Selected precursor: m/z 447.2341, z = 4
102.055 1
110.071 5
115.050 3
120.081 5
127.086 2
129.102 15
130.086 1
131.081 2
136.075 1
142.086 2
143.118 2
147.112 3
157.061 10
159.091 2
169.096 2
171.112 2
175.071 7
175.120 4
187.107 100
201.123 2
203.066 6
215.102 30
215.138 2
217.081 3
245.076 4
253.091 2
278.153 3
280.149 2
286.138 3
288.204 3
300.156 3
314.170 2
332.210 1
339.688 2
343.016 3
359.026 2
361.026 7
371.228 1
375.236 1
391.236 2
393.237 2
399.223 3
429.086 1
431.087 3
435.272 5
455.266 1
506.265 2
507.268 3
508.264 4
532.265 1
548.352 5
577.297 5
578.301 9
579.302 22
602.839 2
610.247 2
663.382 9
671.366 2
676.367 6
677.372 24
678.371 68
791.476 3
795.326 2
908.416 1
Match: SDELHDQGLKDLFLR
Confidence: good, 90%
Mass error: +0.9 ppm
Explained intensity: 13%
Cleavages seen: 9 of 14
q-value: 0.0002
Measured neutral mass: 1784.907 Da
Ion assignments:
102.055 1 E immonium
110.071 5 H immonium
115.050 3 unknown
120.081 5 F immonium
127.086 2 unknown
129.102 15 unknown
130.086 1 unknown
131.081 2 unknown
136.075 1 unknown
142.086 2 unknown
143.118 2 unknown
147.112 3 unknown
157.061 10 unknown
159.091 2 unknown
169.096 2 unknown
171.112 2 unknown
175.071 7 a2
175.120 4 y1
187.107 100 unknown
201.123 2 unknown
203.066 6 b2
215.102 30 unknown
215.138 2 unknown
217.081 3 unknown
245.076 4 unknown
253.091 2 unknown
278.153 3 unknown
280.149 2 unknown
286.138 3 unknown
288.204 3 y2
300.156 3 unknown
314.170 2 unknown
332.210 1 unknown
339.688 2 unknown
343.016 3 unknown
359.026 2 unknown
361.026 7 unknown
371.228 1 unknown
375.236 1 unknown
391.236 2 unknown
393.237 2 unknown
399.223 3 unknown
429.086 1 unknown
431.087 3 unknown
435.272 5 y3
455.266 1 unknown
506.265 2 unknown
507.268 3 unknown
508.264 4 unknown
532.265 1 unknown
548.352 5 y4
577.297 5 unknown
578.301 9 unknown
579.302 22 unknown
602.839 2 y10^2+
610.247 2 unknown
663.382 9 y5
671.366 2 y11^2+
676.367 6 unknown
677.372 24 unknown
678.371 68 unknown
791.476 3 y6
795.326 2 unknown
908.416 1 unknown
Further peaks fit a co-eluting peptide: DVVADLMK [z=2] - y1 147.112, b2 215.102, y2 278.153, b3 314.170, y3 391.236, y4 506.265, y5 577.297, y6 676.367

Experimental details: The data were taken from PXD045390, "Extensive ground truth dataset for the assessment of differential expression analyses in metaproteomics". The peptides result from digestion with trypsin. The instrument in this experiment was Orbitrap Exploris 480; ions were fragmented by HCD.